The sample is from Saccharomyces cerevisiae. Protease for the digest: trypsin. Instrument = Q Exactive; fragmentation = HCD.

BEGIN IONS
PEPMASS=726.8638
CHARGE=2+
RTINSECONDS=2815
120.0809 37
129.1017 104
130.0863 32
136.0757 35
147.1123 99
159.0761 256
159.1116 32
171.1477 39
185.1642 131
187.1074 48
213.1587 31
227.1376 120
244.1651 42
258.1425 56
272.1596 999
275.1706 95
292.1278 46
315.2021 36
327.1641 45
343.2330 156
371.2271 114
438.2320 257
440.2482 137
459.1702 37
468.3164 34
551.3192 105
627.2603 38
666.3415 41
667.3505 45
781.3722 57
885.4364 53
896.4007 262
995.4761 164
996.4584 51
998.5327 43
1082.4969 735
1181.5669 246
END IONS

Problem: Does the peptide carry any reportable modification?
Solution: None to report.

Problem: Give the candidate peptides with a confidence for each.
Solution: TGLVSVDDDIYQK
Reliability: near certain

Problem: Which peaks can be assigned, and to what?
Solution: 147.11 is y1, 275.17 is y2, 438.23 is y3, 551.32 is y4, 666.34 is y5, 781.37 is y6, 896.40 is y7, 995.48 is y8, 1082.50 is y9, 1181.57 is y10, 159.08 is b2, 272.16 is b3, 371.23 is b4, 129.10 is y1-H2O, 130.09 is y1-NH3, 258.14 is y2-NH3, 440.25 is b5-H2O, 244.17 is a3, 343.23 is a4, 159.11 is internal VS-CO, 185.16 is internal LV-CO, 187.11 is internal VS, 213.16 is internal LV, 292.13 is internal YQ, 459.17 is internal DDDI, 136.08 is Imm-Y

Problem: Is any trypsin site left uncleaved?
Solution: Missed cleavages: none.

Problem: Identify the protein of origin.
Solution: Acetyl-CoA carboxylase (ACC1, Q00955), residues 217 to 229.